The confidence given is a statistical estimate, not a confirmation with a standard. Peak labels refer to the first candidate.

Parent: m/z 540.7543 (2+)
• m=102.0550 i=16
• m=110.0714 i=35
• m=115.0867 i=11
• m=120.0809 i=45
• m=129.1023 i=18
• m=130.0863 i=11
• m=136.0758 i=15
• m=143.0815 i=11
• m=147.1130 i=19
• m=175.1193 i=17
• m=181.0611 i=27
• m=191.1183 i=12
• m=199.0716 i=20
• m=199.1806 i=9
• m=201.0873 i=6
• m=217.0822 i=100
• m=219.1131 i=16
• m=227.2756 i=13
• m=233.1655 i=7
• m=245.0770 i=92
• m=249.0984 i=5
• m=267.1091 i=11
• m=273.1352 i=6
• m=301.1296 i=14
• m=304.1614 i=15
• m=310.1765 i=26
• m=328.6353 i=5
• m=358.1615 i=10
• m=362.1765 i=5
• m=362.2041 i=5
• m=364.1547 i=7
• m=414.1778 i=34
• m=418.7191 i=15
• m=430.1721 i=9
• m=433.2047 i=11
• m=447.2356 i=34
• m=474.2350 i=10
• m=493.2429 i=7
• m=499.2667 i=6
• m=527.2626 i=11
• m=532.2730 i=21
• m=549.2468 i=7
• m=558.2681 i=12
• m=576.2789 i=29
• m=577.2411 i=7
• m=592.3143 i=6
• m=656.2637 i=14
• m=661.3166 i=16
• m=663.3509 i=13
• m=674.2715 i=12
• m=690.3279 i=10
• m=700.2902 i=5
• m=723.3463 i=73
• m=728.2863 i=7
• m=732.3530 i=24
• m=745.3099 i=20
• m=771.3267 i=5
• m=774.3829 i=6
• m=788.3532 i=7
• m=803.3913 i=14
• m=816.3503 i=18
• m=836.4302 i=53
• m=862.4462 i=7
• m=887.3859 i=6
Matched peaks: 147.1130 y1+ | 310.1765 y2+ | 447.2356 y3+ | 576.2789 y4+ | 723.3463 y5+ | 362.1765 y5++ | 836.4302 y6+ | 418.7191 y6++ | 245.0770 b2+ | 358.1615 b3+ | 771.3267 b6+ | 129.1023 y1-H2O+ | 130.0863 y1-NH3+ | 558.2681 y4-H2O+ | 474.2350 y7-H2O++ | 217.0822 a2+ | 249.0984 internal EH-H2O | 267.1091 internal EH | 273.1352 internal HY-CO | 301.1296 internal HY | 414.1778 internal FEH | 430.1721 internal EHY | 527.2626 internal LFEH | 577.2411 internal FEHY | 102.0550 immonium E | 110.0714 immonium H | 120.0809 immonium F | 136.0758 immonium Y
Suggested sequence: DELFEHYK [high]
Formula: C50H69N11O16; Explained intensity: 63%; Bonds covered: 6 of 7; Measured neutral mass: 1079.494 Da
Further peaks fit a co-eluting peptide: FAAQAVMGSAK [z=2] - 219.1131 b2+ | 362.2041 y4+ | 493.2429 y5+ | 592.3143 y6+ | 663.3509 y7+ | 862.4462 y9+

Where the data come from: The proteins underwent trypsin digestion. Peptides were fragmented with HCD.